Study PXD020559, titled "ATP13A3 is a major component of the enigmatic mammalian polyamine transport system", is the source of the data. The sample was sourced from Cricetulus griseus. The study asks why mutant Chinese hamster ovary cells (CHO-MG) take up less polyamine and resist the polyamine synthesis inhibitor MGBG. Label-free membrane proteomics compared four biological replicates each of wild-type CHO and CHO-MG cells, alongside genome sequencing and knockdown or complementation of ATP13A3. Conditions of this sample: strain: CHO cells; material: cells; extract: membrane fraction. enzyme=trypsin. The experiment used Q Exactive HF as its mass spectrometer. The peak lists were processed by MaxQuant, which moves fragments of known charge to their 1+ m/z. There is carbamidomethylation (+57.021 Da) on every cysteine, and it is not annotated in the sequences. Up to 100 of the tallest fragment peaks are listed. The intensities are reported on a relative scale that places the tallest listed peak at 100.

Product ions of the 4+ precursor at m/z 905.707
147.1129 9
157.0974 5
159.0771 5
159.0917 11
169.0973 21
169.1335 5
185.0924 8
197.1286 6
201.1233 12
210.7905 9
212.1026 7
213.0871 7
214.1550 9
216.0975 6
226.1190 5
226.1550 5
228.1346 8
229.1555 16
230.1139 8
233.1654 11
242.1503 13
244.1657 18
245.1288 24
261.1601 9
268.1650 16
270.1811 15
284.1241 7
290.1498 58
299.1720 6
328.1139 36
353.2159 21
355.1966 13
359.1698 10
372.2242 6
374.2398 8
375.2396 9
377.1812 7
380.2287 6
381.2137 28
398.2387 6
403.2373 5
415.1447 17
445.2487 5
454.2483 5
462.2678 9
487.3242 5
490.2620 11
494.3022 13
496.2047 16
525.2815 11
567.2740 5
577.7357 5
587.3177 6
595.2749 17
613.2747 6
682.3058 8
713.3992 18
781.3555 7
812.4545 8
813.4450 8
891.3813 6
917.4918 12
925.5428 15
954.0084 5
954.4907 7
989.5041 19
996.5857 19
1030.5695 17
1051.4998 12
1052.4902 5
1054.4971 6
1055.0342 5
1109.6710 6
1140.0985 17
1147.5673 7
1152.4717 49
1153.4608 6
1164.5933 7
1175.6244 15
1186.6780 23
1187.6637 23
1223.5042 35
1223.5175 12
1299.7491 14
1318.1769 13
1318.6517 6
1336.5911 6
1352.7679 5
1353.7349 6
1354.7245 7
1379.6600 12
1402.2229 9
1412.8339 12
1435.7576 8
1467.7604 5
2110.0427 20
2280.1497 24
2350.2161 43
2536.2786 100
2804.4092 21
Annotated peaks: y1 = 147.1129; y2 = 244.1657; y3 = 372.2242; y6 = 713.3992; y7 = 812.4545; y8 = 925.5428; y9 = 996.5857; y10 = 1109.6710; y12 = 1352.7679; y17^2 = 954.0084; y18^2 = 989.5041; y19^2 = 1055.0342; y21^2 = 1140.0985; y22 = 2350.2161; y22^2 = 1175.6244; y23 = 2536.2786; y24^2 = 1318.1769; y26^2 = 1402.2229; b3 = 290.1498; b4 = 403.2373; b5 = 490.2620; b6 = 587.3177; y2-H2O = 226.1550; y3-NH3 = 355.1966; a4 = 375.2396; a5 = 462.2678; internal AGL = 242.1503; internal PAV = 268.1650; internal DPA = 284.1241; internal PDD = 328.1139; internal ALVN = 398.2387; internal SPDD = 415.1447; internal PAVW = 454.2483; internal PDDPA = 496.2047; internal PAVWA = 525.2815; internal PDDPAV = 595.2749; immonium W = 159.0917
Peptide: AAFLSPDDPAVWAGLMAACHADDKLALVNNIQPK
Probability: 99%
Calculated mass: 3618.7963 Da; Explained intensity: 46%; Cleavages seen: 21 of 33; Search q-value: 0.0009